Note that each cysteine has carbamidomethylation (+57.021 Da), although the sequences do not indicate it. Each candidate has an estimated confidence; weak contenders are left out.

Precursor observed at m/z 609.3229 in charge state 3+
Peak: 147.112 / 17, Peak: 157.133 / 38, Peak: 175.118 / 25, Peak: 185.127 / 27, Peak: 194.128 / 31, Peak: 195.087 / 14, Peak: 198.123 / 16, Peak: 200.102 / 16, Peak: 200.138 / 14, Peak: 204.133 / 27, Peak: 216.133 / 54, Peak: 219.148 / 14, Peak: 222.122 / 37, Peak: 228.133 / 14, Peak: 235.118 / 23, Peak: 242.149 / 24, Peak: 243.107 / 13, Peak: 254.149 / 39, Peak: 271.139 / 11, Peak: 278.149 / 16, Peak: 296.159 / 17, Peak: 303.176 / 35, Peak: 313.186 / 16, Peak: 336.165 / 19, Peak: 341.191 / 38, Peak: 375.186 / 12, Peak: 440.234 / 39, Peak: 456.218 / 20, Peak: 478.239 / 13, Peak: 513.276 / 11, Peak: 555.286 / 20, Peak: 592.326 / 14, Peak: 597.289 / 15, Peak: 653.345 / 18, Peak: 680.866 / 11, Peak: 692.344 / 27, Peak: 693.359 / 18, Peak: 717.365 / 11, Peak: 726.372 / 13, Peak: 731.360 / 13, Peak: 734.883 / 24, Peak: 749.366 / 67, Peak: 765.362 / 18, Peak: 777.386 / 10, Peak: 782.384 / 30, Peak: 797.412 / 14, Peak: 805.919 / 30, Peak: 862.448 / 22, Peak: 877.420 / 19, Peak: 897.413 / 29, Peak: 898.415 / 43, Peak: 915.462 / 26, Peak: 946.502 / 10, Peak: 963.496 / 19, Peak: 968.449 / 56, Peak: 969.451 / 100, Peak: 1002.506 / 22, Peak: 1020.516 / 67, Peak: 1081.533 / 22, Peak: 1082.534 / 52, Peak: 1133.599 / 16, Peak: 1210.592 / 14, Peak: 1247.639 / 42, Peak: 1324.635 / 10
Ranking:
  SKPH[Oxidation]LNIGTIGHVDHGK (prob. 0.70)
  SKP[Oxidation]HLNIGTIGHVDHGK (prob. 0.15)
The fragments leave the site open.
Source protein: Elongation factor Tu (tuf, A5FIJ9); Residues: 9-25; Observed mass: 1824.947 Da
Marked peaks, taking the likeliest candidate:
* 147.112 = y1+
* 195.087 = GH internal
* 198.123 = b2-H2O+
* 200.138 = LN-CO internal
* 204.133 = y2+
* 216.133 = b2+
* 228.133 = LN internal
* 278.149 = y5++
* 296.159 = b3-NH3+
* 313.186 = b3+
* 341.191 = y3+
* 375.186 = y7++
* 456.218 = y4+
* 478.239 = PH[Oxidation]LN internal
* 555.286 = y5+
* 680.866 = y13++
* 692.344 = y6+
* 693.359 = b6+
* 731.360 = y7-H2O+
* 734.883 = b14-NH3++
* 749.366 = y7+
* 797.412 = y15-NH3++
* 805.919 = y15++
* 862.448 = y8+
* 946.502 = b9-H2O+
* 963.496 = y9+
* 1002.506 = y10-H2O+
* 1020.516 = y10+
* 1133.599 = y11+
* 1247.639 = y12+

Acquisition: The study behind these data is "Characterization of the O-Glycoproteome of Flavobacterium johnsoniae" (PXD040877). This one is from Flavobacterium johnsoniae UW101. Conditions of this sample: strain: UW101; material: soluble fraction; extract: SDS-PAGE gel bands, trypsin digest. Enzymatic digestion was performed using trypsin. The mass spectrometer used for acquisition was Orbitrap Fusion Lumos.